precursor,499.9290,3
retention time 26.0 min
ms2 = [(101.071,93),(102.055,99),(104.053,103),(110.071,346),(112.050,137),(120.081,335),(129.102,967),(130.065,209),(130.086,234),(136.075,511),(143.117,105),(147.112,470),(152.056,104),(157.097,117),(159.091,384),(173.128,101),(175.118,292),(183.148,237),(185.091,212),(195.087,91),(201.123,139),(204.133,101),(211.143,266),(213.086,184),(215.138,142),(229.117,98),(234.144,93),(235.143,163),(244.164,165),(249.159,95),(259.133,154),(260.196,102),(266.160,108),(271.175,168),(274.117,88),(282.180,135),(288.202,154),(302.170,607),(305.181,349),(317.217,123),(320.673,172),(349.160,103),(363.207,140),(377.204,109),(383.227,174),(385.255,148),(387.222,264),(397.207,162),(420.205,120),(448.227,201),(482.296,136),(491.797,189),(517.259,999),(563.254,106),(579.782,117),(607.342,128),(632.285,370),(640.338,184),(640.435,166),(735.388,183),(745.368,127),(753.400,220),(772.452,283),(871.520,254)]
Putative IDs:
1. KHTLSWIDPDTGK [99%]
Modified residues: none; Formula: C67H104N18O21; Error: +1.9 ppm; Share of listed intensity explained: 43%; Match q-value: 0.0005; Protein: Succinate dehydrogenase [ubiquinone] flavoprotein subunit, mitochondrial (LOC116293155, A0A6P8HUS3); Residues the ladder does not order: K1-H2, T3-W6
Assigned peaks: y5 at 517.259; y1-H2O at 129.102; internal-TLS at 302.170; y1 at 147.112; imm. W at 159.091; y6 at 632.285; y3 at 305.181; imm. H at 110.071; y1-NH3 at 130.086; b6 at 753.400; b6-H2O at 735.388; y5²⁺ at 259.133; y7 at 745.368; y4 at 420.205; b6²⁺ at 377.204; b2 at 266.160; y2 at 204.133

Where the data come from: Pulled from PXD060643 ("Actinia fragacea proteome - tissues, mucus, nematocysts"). The sample was taken from Actinia fragacea. Recorded for this sample: extract: SDT buffer protein extract, trypsin digest. The digesting enzyme was trypsin. Spectra from Q Exactive HF.